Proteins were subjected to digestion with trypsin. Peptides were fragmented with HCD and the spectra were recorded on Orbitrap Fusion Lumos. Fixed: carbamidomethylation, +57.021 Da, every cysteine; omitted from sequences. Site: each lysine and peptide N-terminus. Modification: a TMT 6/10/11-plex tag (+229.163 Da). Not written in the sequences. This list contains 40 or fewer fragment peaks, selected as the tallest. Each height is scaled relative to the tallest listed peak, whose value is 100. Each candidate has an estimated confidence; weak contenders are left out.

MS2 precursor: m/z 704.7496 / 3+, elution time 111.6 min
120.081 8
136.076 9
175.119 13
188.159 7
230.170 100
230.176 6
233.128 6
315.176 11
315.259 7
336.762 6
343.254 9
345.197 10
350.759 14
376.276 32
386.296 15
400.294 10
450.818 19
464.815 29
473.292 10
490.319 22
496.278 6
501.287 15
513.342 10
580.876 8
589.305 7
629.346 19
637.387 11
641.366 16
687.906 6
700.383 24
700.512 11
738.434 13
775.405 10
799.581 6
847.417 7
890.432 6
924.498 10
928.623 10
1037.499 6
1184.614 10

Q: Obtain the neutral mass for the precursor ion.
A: In daltons, 2111.227, from (m/z − 1.00728) × 3.

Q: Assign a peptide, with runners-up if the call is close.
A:
#1 LKVEPYGETFNK [99%]

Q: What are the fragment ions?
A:
230.170: intact tag
376.276: y1
464.815: b4^2
490.319: y2
350.759: b2^2
738.434: y4
637.387: y3
700.512: b2
1184.614: y8
400.294: b3^2
473.292: y2-NH3
513.342: b5^2
924.498: y6
928.623: b4
343.254: b1
136.076: Y immonium
120.081: F immonium
315.259: a1
687.906: b8^2
799.581: b3